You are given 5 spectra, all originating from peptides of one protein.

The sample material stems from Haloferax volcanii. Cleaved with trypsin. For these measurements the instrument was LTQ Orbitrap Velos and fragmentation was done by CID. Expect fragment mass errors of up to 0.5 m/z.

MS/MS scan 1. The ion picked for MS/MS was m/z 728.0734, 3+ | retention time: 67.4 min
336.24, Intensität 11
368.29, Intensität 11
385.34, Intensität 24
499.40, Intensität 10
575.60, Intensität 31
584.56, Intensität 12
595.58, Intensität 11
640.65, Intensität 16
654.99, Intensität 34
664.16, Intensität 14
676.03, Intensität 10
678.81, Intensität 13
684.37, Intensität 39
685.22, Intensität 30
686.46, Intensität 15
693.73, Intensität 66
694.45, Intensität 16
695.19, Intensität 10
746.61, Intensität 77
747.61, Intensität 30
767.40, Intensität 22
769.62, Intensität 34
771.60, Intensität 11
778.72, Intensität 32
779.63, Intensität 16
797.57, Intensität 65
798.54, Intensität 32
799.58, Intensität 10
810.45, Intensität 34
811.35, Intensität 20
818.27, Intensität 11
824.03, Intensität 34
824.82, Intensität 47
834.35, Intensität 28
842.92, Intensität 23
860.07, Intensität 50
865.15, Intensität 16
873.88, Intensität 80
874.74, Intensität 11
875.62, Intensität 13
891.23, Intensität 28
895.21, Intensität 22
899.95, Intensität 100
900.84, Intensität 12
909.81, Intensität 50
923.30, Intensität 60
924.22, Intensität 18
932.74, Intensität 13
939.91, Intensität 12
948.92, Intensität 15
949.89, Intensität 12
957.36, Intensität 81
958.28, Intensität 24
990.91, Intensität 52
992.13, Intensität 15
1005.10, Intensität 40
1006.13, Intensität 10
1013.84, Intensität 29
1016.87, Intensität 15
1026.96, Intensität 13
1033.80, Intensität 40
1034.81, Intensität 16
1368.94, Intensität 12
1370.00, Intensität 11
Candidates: {"IRDNQGIPVRTGEPIVVYR": "99%"}
Annotation: 746.61: y6; 875.62: y7; 932.74: y8; 1033.80: y9; 595.58: y10++; 693.73: y12++; 778.72: y14++; 842.92: y15++; 899.95: y16++; 957.36: y17++; 385.34: b3; 499.40: b4; 684.37: b6; 797.57: b7; 575.60: b10++; 767.40: b14++; 824.03: b15++; 873.88: b16++; 923.30: b17++; 368.29: b3-NH3; 747.61: y6 isotope; 798.54: b7 isotope; 1034.81: y9 isotope

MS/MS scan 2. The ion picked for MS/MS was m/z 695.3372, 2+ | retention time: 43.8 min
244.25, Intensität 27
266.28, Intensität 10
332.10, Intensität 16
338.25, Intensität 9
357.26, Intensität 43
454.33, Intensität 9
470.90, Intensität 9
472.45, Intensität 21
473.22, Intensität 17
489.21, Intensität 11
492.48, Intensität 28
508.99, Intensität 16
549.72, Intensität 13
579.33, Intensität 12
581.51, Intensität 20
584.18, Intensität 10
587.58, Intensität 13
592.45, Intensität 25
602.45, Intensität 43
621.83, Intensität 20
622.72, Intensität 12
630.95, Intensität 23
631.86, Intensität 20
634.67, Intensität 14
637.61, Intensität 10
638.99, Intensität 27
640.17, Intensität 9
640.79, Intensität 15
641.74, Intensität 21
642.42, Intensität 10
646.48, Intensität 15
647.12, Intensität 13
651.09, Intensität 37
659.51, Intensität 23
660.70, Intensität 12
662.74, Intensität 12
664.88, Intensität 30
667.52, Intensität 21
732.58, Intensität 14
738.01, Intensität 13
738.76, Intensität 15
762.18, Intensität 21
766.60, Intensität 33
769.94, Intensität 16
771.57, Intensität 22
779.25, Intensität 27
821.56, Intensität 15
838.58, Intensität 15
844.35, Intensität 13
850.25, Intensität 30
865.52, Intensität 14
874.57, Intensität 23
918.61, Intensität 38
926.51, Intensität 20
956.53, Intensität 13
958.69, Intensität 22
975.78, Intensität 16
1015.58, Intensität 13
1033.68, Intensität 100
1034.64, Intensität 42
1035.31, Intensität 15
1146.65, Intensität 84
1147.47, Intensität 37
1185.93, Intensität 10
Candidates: {"SVEAERMDDLPK": "99%"}
Annotation: 244.25: y2; 357.26: y3; 472.45: y4; 874.57: y7; 602.45: y10++; 918.61: b8; 1033.68: b9; 1146.65: b10; 1015.58: b9-H2O; 1034.64: b9 isotope; 1147.47: b10 isotope

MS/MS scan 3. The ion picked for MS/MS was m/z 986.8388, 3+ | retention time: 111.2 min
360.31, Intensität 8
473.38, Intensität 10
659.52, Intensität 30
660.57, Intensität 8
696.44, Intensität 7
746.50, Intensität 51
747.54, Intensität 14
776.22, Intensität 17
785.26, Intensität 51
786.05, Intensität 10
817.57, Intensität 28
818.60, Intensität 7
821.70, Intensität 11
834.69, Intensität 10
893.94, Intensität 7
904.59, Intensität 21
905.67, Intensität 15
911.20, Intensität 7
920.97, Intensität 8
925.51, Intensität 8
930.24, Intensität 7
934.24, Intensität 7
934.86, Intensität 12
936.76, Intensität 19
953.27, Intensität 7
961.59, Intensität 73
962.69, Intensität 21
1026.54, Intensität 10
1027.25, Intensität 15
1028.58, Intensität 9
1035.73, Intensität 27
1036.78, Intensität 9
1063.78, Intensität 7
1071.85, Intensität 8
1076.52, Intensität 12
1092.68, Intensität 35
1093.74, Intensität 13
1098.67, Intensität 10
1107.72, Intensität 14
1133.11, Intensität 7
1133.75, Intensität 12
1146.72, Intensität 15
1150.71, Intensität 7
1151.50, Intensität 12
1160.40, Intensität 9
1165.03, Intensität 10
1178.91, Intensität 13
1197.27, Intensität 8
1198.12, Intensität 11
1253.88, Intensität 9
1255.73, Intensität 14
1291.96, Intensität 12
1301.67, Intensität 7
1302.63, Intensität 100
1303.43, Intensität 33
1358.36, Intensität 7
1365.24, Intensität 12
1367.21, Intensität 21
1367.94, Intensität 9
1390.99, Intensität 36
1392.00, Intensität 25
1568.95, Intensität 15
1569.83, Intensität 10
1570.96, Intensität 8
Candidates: {"LLEPIQNVRIDVPSEYMGSASGEIQGR": "99%"}
Annotation: 360.31: y3; 473.38: y4; 659.52: y6; 746.50: y7; 817.57: y8; 904.59: y9; 961.59: y10; 1092.68: y11; 1255.73: y12; 1568.95: y15; 785.26: y15++; 834.69: y16++; 1026.54: y19++; 1076.52: y20++; 1133.11: y21++; 1197.27: y22++; 1253.88: y23++; 1302.63: y24++; 1063.78: b9; 1291.96: b11; 1390.99: b12; 934.24: b16++; 1071.85: b19++; 1150.71: b21++; 776.22: y15-H2O++; 1035.73: a9; 660.57: y6 isotope; 747.54: y7 isotope; 818.60: y8 isotope; 905.67: y9 isotope; 962.69: y10 isotope; 1093.74: y11 isotope; 1392.00: b12 isotope; 1569.83: y15 isotope

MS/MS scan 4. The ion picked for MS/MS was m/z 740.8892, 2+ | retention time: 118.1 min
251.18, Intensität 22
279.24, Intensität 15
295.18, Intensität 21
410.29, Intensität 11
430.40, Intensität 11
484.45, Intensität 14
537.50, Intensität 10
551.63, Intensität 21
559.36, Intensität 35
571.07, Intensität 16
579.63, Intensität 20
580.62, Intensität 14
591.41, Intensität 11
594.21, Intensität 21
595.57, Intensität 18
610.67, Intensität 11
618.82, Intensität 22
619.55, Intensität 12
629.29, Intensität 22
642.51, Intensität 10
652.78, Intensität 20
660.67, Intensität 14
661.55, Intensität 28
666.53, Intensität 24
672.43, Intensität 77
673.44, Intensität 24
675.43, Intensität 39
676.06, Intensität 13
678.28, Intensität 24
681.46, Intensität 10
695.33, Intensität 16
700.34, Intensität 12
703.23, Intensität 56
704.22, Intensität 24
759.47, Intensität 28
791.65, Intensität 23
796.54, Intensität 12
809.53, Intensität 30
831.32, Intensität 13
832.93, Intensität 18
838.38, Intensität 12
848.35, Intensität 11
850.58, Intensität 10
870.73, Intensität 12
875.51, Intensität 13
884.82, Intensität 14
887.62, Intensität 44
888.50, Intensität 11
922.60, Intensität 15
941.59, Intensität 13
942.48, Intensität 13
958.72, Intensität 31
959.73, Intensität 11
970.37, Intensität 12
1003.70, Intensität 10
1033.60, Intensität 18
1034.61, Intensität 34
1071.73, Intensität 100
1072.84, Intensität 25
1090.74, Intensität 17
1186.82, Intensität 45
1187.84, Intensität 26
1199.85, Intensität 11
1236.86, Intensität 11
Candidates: {"GMKLELSQAIDYI": "99%"}
Annotation: 295.18: y2; 410.29: y3; 809.53: y7; 922.60: y8; 430.40: b4; 559.36: b5; 672.43: b6; 759.47: b7; 887.62: b8; 958.72: b9; 1071.73: b10; 1186.82: b11; 675.43: b12++; 1033.60: y9-H2O; 1034.61: y9-NH3; 941.59: b9-NH3; 594.21: y5 or b11++; 673.44: b6 isotope; 888.50: b8 isotope; 959.73: b9 isotope; 1072.84: b10 isotope; 1187.84: b11 isotope

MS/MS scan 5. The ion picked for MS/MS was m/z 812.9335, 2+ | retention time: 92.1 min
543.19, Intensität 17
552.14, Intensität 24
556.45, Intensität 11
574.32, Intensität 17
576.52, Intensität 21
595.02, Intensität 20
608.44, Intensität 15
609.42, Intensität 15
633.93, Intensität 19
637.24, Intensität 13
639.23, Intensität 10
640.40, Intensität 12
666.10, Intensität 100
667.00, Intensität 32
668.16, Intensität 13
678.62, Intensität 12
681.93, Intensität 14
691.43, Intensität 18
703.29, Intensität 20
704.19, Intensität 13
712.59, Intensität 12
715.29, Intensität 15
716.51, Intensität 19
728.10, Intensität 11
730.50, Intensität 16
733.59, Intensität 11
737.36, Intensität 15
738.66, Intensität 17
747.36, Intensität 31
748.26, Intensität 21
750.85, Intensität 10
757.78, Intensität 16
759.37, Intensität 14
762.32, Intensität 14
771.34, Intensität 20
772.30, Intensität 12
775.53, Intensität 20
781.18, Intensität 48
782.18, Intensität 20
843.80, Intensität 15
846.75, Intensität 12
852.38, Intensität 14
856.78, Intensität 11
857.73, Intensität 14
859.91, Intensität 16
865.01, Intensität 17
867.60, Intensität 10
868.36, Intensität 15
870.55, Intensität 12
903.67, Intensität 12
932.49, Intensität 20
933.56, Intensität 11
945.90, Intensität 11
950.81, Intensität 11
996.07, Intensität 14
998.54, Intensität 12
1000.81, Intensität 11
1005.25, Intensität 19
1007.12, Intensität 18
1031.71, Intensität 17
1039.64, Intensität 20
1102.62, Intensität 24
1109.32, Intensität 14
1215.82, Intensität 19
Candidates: {"KGM[Oxidation]KLELSQAIDYI": "95%"}
Annotation: 574.32: b5; 703.29: b6; 903.67: b8; 1031.71: b9; 1102.62: b10; 1215.82: b11; 666.10: b12++; 747.36: b13++; 556.45: b5-H2O

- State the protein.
  Elongation factor 2 (fusA, A0A558GC71).

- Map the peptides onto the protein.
  SVEAERMDDLPK (394-405), IRDNQGIPVRTGEPIVVYR (448-466), LLEPIQNVRIDVPSEYMGSASGEIQGR (620-646), KGMKLELSQAIDYI (714-727), GMKLELSQAIDYI (715-727).

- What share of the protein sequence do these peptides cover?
  They account for 72 of the protein's 727 residues (10%).